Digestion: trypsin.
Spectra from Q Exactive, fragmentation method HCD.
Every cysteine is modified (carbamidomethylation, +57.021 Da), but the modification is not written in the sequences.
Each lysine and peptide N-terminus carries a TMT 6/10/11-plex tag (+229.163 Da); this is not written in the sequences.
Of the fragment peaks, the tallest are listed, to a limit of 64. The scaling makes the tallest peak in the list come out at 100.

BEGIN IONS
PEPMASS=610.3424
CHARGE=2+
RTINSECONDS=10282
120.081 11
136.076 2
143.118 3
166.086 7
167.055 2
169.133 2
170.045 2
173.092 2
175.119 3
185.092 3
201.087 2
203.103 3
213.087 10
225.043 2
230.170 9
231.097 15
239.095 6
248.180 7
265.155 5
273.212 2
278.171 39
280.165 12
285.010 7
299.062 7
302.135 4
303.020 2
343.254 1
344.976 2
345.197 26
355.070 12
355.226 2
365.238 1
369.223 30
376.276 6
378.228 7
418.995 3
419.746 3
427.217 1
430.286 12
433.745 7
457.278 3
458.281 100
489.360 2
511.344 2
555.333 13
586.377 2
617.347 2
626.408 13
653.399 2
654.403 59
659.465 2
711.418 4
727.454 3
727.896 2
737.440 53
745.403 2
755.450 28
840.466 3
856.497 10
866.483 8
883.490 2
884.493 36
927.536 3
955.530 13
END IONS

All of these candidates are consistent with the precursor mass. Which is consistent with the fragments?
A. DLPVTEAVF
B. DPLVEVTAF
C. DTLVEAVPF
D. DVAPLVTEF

A fits best. Ion matches (b and y): 9 for A, 4 for B, 2 for C and 2 for D.

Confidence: firm
Peak annotations:
- 458.281: b2
- 654.403: b4
- 737.440: b5-H2O
- 884.493: b6
- 755.450: b5
- 345.197: b1
- 231.097: int TE
- 555.333: b3
- 626.408: a4
- 955.530: b7
- 430.286: a2
- 120.081: imm. F
- 213.087: int TE-H2O
- 856.497: a6
- 230.170: whole tag
- 866.483: b6-H2O
- 166.086: y1
- 265.155: y2
- 302.135: int TEA
- 203.103: int TE-CO
- 727.454: a5
- 927.536: a7
- 173.092: int EA-CO
- 201.087: int EA
- 427.217: int PVTE